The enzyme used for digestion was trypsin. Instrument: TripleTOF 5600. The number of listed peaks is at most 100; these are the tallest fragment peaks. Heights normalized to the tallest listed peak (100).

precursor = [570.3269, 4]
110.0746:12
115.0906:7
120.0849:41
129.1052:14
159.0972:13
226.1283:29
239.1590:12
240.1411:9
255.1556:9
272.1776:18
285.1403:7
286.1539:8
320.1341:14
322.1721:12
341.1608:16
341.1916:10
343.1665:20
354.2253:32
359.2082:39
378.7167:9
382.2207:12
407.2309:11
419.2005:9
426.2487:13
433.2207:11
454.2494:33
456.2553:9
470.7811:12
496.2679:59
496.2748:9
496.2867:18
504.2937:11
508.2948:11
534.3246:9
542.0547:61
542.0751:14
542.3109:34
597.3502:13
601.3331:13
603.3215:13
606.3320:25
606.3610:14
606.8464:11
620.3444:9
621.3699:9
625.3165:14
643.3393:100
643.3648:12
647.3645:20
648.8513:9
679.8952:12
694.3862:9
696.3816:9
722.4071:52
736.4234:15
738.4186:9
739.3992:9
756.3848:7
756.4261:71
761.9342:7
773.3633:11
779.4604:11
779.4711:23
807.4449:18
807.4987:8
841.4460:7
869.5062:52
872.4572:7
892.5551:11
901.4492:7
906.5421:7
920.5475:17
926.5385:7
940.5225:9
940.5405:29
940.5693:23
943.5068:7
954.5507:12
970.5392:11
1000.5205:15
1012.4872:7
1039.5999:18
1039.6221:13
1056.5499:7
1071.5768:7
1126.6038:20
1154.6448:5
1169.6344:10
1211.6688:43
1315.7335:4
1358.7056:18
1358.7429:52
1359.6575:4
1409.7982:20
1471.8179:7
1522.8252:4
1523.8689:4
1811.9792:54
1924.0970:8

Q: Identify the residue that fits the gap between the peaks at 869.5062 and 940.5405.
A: Delta = 71.0343; match: alanine (A) (residue mass 71.0371).

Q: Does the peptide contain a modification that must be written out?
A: No reportable modification.

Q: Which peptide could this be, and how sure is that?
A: IPQKPGWLFGDVALLFHSPR
ID confidence: 99%

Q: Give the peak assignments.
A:
y2: 272.1776
y3: 359.2082
y4: 496.2679
y5: 643.3393
y5++: 322.1721
y6: 756.4261
y6++: 378.7167
y7: 869.5062
y8: 940.5405
y8++: 470.7811
y9: 1039.5999
y10: 1154.6448
y11: 1211.6688
y11++: 606.3320
y12: 1358.7429
y13: 1471.8179
y13++: 736.4234
y16: 1811.9792
y17++: 970.5392
y17+++: 647.3645
y19+++: 722.4071
y19++++: 542.0547
b6: 621.3699
b8: 920.5475
b11++: 620.3444
b14++: 761.9342
y3-H2O: 341.1916
y5-H2O: 625.3165
y6-H2O: 738.4186
y6-NH3: 739.3992
y7-H2O++: 426.2487
b13-H2O++: 696.3816
a8: 892.5551
internal FH: 285.1403
internal GDVA: 343.1665
internal FGDV: 419.2005
internal PGWL: 454.2494
internal PQKPG: 508.2948
imm. H: 110.0746
imm. F: 120.0849